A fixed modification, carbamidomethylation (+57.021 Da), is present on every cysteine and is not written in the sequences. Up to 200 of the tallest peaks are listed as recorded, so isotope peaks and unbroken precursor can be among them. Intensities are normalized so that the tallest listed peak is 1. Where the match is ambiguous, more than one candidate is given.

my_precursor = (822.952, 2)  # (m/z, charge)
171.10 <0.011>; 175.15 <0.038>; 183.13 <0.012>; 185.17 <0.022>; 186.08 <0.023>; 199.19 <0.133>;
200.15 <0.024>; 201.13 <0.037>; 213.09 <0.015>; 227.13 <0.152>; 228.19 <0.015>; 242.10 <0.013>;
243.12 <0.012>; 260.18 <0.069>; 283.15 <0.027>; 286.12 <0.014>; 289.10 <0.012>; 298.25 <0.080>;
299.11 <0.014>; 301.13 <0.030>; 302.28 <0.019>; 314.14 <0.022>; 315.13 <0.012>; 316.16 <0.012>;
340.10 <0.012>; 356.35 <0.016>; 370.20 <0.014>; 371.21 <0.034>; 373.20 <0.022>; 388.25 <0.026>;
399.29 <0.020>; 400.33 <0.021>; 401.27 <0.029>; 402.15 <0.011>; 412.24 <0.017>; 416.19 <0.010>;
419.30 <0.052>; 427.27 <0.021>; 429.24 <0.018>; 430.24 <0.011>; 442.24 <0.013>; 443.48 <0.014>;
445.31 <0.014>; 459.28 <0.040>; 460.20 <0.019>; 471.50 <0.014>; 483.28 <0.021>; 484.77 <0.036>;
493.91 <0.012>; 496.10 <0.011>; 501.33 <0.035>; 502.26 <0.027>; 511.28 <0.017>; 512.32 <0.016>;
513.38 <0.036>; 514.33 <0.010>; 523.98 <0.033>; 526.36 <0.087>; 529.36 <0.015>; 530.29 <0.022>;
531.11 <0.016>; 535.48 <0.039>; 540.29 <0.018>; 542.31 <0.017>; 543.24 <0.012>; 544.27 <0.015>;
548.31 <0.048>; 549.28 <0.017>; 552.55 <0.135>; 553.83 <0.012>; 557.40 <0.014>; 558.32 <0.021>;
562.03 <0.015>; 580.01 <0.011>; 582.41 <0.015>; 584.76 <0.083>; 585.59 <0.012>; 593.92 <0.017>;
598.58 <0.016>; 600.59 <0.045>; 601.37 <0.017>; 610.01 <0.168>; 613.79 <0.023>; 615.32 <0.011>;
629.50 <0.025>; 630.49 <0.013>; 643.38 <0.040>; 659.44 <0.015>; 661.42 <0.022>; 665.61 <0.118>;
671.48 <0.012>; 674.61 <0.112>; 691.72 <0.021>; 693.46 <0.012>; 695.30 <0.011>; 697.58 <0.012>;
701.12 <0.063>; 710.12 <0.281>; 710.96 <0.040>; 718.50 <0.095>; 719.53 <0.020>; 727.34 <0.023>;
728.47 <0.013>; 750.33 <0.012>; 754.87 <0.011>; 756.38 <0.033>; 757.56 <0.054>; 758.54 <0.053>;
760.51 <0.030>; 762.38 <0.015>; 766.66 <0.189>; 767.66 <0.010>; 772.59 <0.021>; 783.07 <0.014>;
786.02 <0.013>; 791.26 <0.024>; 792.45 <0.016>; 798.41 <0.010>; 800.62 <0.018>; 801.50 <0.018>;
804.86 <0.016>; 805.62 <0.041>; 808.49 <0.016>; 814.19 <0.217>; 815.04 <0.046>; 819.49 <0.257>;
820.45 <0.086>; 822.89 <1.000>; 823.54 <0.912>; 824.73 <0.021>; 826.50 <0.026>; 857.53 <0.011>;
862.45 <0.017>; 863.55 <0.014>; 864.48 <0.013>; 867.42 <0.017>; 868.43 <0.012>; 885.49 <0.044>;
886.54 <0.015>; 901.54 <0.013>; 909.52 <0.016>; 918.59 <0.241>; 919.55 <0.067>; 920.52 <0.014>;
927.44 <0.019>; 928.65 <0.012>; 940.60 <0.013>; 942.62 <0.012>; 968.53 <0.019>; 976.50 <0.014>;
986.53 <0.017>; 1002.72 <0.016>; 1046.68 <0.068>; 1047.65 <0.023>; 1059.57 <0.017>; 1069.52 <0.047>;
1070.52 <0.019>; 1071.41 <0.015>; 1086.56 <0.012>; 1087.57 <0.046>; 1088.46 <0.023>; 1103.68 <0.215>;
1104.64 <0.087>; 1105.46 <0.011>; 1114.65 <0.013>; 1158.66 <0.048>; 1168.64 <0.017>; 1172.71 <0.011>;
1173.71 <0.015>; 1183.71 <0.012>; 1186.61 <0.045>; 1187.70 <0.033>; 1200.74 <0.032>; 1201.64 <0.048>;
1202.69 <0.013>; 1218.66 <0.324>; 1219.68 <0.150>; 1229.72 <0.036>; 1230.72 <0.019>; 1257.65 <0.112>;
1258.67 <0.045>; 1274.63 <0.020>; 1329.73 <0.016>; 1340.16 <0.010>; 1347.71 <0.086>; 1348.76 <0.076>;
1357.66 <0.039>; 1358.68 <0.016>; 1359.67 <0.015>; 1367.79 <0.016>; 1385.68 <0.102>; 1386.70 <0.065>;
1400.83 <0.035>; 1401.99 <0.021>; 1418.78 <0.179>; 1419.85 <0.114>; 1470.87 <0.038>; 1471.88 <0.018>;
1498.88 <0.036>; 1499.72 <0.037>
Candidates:
1) ILAEN[Deamidated]GKVTGIELMR | 95%
Explained intensity: 43%
Bond coverage: 13 of 14
Order not shown by the fragments: L13-M14
Assigned peaks: 175.15 [y1], 199.19 [a2], 227.13 [b2], 298.25 [b3], 399.29 [a4], 401.27 [y3-H2O], 402.15 [y3-H2O isotope], 419.30 [y3], 427.27 [b4], 523.98 [y9++], 530.29 [y4-H2O], 542.31 [b5], 548.31 [y4], 549.28 [y4 isotope], 552.55 [y10++], 582.41 [b6-NH3], 610.01 [y11++], 643.38 [y5-H2O], 661.42 [y5], 674.61 [y12++], 710.12 [y13++], 718.50 [y6], 719.53 [y6 isotope], 766.66 [y14++], 808.49 [b8-H2O], 814.19 [precursor-H2O++], 819.49 [y7], 820.45 [y7 isotope], 826.50 [b8], 901.54 [y8-NH3], 909.52 [b9-H2O], 918.59 [y8], 919.55 [y8 isotope], 1046.68 [y9], 1047.65 [y9 isotope], 1103.68 [y10], 1104.64 [y10 isotope], 1201.64 [y11-NH3], 1202.69 [y11-NH3 isotope], 1218.66 [y11], 1219.68 [y11 isotope], 1329.73 [y12-H2O], 1347.71 [y12], 1348.76 [y12 isotope], 1418.78 [y13], 1419.85 [y13 isotope], 1470.87 [b14], 1471.88 [b14 isotope]

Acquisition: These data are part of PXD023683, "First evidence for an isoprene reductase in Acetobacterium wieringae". Recorded for this sample: organism: enrichment culture (Acetobacterium wieringae and Comamonas sp.); material: cells; medium: H2/bicarbonate minimal medium; treatment: isoprene; time: 10 days. The protease used was trypsin. Instrument: Orbitrap Fusion Lumos (fragmentation by HCD). Fragment tolerance: 0.5 m/z.